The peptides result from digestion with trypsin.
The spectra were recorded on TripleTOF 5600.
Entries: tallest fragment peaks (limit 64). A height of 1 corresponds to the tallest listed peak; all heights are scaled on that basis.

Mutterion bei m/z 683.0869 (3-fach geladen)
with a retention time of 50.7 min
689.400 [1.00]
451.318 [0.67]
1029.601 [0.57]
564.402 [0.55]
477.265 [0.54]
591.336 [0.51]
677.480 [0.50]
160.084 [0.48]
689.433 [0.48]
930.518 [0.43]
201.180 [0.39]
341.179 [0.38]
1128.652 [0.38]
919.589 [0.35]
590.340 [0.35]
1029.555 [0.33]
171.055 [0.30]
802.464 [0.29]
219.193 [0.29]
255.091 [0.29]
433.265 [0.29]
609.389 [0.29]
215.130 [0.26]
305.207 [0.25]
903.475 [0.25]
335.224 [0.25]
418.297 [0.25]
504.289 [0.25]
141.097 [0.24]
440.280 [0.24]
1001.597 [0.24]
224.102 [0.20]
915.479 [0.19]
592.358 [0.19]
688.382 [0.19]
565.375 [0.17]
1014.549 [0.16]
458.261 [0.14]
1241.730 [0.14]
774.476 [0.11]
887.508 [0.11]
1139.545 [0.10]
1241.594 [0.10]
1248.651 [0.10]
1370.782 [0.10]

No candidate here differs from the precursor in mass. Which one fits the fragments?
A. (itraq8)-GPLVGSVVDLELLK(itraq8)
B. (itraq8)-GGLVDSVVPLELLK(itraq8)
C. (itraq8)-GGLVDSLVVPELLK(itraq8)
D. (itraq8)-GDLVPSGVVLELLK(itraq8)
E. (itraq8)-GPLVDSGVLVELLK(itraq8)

D, sequence (itraq8)-GDLVPSGVVLELLK(itraq8). The counts of b and y ions that match are 6 for A, 6 for B, 5 for C, 10 for D and 7 for E.

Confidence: confident
Peaks accounted for: y1 (451.32), b8 (1029.60), y2 (564.40), b2 (477.27), y3 (677.48), b7 (930.52), int VPSG (341.18), b9 (1128.65), b3 (590.34), a8 (1001.60), b10 (1241.73), b11 (1370.78)